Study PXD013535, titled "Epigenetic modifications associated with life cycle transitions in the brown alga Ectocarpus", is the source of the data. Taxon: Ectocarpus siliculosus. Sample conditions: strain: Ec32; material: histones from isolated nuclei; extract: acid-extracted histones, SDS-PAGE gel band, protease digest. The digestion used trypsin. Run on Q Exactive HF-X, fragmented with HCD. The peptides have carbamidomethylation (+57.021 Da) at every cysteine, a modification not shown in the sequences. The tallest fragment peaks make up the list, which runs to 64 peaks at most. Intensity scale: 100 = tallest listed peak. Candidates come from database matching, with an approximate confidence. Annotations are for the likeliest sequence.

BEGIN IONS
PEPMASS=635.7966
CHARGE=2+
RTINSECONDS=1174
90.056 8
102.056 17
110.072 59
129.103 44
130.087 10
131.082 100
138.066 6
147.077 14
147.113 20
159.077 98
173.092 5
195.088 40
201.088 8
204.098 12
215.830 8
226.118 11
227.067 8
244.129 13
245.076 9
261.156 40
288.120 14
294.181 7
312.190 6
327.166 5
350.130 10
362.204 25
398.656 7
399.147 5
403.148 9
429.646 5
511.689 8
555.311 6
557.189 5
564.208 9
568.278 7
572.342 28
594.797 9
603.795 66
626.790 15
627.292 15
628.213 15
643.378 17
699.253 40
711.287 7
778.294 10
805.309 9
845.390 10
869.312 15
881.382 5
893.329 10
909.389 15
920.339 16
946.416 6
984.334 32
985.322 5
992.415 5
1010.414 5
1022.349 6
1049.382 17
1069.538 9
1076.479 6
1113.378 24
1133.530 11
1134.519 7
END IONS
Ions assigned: 147.113 y1; 261.156 y2; 362.204 y3; 572.342 y5; 643.378 y6; 1133.530 y11; 195.088 b2; 399.147 b4; 628.213 b6; 699.253 b7; 350.130 b7(2+); 398.656 b8(2+); 909.389 b9; 129.103 y1-18; 130.087 y1-17; 244.129 y2-17; 555.311 y5-17; 778.294 b8-18; 845.390 b9-64; 603.795 prec-64(2+); 626.790 prec-18(2+); 294.181 int PLT-18; 312.190 int PLT; 110.072 imm. H; 627.292 prec-18(2+) 13C
Peptide call: HGGM(+15.99)NDAPLTNK 0.99
Modified residues: oxidation on M4; Precursor error: +1.1 ppm; Intensity explained: 49%; Bonds covered: 9 of 11